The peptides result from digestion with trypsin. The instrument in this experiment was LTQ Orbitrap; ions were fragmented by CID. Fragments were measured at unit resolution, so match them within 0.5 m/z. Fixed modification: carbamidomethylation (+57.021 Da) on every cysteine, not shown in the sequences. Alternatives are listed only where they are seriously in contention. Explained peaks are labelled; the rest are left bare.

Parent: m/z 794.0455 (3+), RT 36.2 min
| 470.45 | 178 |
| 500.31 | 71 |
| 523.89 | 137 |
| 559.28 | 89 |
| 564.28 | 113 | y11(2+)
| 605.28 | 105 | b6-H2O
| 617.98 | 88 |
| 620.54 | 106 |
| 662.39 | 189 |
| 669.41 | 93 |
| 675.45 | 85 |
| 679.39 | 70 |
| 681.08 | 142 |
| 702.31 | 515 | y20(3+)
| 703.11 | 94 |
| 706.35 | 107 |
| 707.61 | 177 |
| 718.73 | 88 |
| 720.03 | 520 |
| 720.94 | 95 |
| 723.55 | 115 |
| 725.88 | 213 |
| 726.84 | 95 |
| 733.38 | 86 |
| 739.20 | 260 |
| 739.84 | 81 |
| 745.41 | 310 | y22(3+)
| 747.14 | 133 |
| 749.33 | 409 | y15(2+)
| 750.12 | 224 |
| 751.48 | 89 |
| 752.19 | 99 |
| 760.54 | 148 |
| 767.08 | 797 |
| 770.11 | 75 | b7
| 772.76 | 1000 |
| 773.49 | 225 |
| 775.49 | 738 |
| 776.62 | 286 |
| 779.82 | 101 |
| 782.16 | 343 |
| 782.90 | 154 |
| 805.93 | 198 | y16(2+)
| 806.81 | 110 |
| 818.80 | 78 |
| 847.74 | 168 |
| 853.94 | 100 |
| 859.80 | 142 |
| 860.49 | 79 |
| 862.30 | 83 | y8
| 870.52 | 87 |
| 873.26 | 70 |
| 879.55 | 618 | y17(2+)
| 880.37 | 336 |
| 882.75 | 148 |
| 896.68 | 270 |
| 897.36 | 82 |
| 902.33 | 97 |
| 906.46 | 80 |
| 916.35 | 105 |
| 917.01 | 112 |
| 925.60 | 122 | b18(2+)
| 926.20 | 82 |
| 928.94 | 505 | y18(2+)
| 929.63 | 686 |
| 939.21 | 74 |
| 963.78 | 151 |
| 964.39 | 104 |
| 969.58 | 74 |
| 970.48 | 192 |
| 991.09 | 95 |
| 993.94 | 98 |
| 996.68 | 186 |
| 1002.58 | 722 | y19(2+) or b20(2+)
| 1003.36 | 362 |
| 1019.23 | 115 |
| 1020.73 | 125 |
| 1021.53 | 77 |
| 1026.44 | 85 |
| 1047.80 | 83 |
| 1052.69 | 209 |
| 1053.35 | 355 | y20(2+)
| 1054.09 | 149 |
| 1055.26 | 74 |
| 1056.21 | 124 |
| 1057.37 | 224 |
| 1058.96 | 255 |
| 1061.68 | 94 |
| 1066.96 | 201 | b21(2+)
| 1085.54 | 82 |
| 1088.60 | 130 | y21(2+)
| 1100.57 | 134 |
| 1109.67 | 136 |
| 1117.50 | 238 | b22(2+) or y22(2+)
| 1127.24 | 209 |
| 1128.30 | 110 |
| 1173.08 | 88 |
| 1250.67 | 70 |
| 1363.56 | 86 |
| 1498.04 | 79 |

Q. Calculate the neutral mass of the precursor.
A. 2379.115 Da, the result of (m/z minus 1.00728) times 3.

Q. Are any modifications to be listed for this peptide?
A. Yes - oxidation on M5 and oxidation on M7.

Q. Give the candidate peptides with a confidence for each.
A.
#1 FGATM[Oxidation]VM[Oxidation]IGSLLAGHDESPGETK (very high, 99%)